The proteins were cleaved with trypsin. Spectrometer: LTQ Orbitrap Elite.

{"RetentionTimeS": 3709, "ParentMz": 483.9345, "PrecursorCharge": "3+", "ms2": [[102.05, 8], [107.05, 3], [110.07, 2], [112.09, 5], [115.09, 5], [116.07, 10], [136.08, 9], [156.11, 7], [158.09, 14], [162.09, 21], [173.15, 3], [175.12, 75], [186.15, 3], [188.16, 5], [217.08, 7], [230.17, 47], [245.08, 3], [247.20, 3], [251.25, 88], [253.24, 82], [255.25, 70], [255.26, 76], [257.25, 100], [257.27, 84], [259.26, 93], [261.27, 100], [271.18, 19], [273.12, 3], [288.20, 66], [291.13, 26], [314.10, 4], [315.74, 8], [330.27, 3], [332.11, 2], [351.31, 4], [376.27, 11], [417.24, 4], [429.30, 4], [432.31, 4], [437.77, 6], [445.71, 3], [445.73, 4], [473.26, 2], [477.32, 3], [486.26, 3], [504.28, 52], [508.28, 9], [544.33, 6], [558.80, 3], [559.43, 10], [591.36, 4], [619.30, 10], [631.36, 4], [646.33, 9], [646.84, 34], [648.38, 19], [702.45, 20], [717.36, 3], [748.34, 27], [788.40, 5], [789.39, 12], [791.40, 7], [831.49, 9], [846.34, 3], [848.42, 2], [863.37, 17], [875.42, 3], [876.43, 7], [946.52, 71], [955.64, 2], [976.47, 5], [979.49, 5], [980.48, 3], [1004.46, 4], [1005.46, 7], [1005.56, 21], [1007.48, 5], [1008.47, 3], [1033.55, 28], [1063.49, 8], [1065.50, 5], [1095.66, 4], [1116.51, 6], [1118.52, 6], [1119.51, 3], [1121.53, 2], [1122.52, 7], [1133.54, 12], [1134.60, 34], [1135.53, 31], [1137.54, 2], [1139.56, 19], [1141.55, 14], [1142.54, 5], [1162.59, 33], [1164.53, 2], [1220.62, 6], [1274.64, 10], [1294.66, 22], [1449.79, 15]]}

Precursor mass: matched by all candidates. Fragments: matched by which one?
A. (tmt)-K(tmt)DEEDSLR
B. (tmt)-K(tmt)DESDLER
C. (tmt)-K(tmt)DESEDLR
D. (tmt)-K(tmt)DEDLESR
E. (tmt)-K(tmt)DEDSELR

(E)

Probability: 99%
Interpreted peaks: 102.05 is E immonium, 112.09 is R-NH3 immonium, 158.09 is y1-NH3+, 175.12 is y1+, 230.17 is tag ion, 271.18 is y2-NH3+, 288.20 is y2+, 314.10 is EDS-H2O internal, 332.11 is EDS internal, 417.24 is y3+, 486.26 is y4-H2O+, 504.28 is y4+, 508.28 is b5-H2O++, 559.43 is a1+, 619.30 is y5+, 702.45 is b2+, 748.34 is y6+, 831.49 is b3+, 846.34 is y7-NH3+, 863.37 is y7+, 946.52 is b4+, 1005.56 is a5+, 1033.55 is b5+, 1134.60 is a6+, 1162.59 is b6+, 1449.79 is precursor+